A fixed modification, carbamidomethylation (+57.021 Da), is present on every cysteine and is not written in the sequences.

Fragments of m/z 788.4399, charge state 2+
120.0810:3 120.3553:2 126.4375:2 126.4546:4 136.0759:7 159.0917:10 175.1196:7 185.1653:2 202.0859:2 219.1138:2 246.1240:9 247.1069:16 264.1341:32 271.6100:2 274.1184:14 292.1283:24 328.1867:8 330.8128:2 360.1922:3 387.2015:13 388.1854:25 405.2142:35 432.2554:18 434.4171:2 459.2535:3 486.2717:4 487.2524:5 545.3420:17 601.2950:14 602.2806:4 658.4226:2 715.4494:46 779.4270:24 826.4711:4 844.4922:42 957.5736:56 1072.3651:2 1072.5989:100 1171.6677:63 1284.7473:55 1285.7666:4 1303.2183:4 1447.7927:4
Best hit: QYLVDLEGLLGSLR 99%
Modified residues: none | Elemental formula: C71H118N18O22 | Monoisotopic mass: 1574.8668 Da | Precursor error: -1.0 ppm | Explained intensity: 89% | Bond coverage: 11 of 13 | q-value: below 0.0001 | Stretches of unproven order: G11-L13
Annotation: 175.1196: y1, 432.2554: y4, 545.3420: y5, 658.4226: y6, 715.4494: y7, 844.4922: y8, 957.5736: y9, 1072.5989: y10, 1171.6677: y11, 1284.7473: y12, 1447.7927: y13, 292.1283: b2, 405.2142: b3, 826.4711: y8-H2O, 274.1184: b2-H2O, 387.2015: b3-H2O, 388.1854: b3-NH3, 486.2717: b4-H2O, 487.2524: b4-NH3, 601.2950: b5-H2O, 602.2806: b5-NH3, 264.1341: a2, 779.4270: parent-H2O 2+, 328.1867: int LVD, 136.0759: immonium Y

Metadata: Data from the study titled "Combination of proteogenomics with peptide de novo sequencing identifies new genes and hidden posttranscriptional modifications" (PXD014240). The sample was sourced from Sordaria macrospora. Conditions of this sample: strain: R19027 (wild type); genotype: wild type; genome: PRJNA391581; material: mycelium; time: 7 days; medium: BMM liquid medium; method: trypsin digestion, pH 8. The proteins were cleaved with trypsin.